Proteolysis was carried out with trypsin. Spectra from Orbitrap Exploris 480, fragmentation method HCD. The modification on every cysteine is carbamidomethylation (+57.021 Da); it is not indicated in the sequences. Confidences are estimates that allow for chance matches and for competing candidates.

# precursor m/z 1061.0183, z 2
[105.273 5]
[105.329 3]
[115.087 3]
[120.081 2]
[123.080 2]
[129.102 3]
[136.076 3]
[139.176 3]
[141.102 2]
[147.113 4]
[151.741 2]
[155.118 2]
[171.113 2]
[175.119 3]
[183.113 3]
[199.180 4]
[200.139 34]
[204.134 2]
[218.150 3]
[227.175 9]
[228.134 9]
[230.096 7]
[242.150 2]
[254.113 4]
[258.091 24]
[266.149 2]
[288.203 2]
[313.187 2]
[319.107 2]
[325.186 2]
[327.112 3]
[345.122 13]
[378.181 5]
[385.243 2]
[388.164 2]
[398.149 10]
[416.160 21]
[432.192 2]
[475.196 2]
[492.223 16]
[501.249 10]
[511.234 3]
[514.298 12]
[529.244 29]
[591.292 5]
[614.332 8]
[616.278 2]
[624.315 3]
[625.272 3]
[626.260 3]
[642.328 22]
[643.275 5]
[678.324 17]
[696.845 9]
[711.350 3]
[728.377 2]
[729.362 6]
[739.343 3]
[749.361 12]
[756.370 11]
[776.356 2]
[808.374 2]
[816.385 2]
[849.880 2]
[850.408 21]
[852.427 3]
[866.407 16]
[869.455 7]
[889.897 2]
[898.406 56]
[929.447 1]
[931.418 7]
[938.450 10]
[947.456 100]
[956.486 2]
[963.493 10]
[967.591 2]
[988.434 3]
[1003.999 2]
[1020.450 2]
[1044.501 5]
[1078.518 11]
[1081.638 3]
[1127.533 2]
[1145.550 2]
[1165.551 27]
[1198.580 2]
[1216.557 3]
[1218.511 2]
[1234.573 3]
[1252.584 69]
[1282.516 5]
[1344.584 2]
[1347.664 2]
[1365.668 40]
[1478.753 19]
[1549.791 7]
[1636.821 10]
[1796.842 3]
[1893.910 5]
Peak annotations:
  147.113 y_1
  218.150 y_2
  378.181 y_3
  492.223 y_4
  591.292 y_5
  678.324 y_6
  749.361 y_7
  850.408 y_8
  963.493 y_9
  1078.518 y_10
  1165.551 y_11
  1252.584 y_12
  1365.668 y_13
  1478.753 y_14
  1549.791 y_15
  1636.821 y_16
  1796.842 y_17
  1893.910 y_18
  947.456 y_18 2+
  1003.999 y_19 2+
  228.134 b_2
  325.186 b_3
  756.370 b_7
  869.455 b_8
  956.486 b_9
  129.102 y_1-H2O
  475.196 y_4-NH3
  1234.573 y_12-H2O
  1347.664 y_13-H2O
  938.450 y_18-H2O 2+
  625.272 b_6-H2O
  626.260 b_6-NH3
  739.343 b_7-NH3
  852.427 b_8-NH3
  200.139 a_2
  728.377 a_7
  199.180 internal LL-CO
  227.175 internal LL
  230.096 internal PC-CO
  258.091 internal PC
  319.107 internal CSA
  327.112 internal PCS-H2O
  345.122 internal PCS
  385.243 internal SALL
  416.160 internal PCSA
  432.192 internal CSAL
  529.244 internal PCSAL
  642.328 internal PCSALL
Assignment: NIPCSALLSSDITASVNCAK
Probability: 99%
Mods: only the fixed ones
Molecular formula: C87H149N25O32S2
Monoisotopic mass: 2120.0242 Da
Matched intensity: 72%
Backbone bonds with an ion: 19 of 19
Protein: Lysozyme C (LYZ, P00698)
Species: Gallus gallus
Precursor neutral mass: 2120.022 Da
Termini: one end was not made by the enzyme
Order taken from the database: none